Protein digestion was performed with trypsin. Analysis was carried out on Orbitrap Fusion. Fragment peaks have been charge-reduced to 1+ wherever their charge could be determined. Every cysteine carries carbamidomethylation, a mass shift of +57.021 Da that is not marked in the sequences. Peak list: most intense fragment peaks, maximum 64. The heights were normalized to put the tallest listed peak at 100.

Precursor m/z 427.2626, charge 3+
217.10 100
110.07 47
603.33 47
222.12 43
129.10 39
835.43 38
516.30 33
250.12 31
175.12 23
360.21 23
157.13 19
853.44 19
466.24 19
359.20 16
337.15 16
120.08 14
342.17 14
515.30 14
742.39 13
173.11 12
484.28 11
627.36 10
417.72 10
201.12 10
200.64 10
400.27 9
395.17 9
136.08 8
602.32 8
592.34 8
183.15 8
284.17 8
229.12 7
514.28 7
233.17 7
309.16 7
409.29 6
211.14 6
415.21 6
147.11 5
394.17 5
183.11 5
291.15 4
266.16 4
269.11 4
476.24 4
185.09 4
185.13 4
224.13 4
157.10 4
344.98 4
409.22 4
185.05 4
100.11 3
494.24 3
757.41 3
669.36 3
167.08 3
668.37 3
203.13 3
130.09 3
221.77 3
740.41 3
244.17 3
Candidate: ALKPLLEDPKR
Est. probability: 90%
Modifications: none; Molecular formula: C58H102N16O16; Calculated mass: 1278.7660 Da; Cleavages seen: 6 of 10; Neutral mass: 1278.766 Da
Assignments:
* 175.12 = y1
* 157.13 = a2
* 515.30 = y4
* 484.28 = y8++
* 200.64 = y3++
* 400.27 = y3
* 185.13 = b2
* 757.41 = y6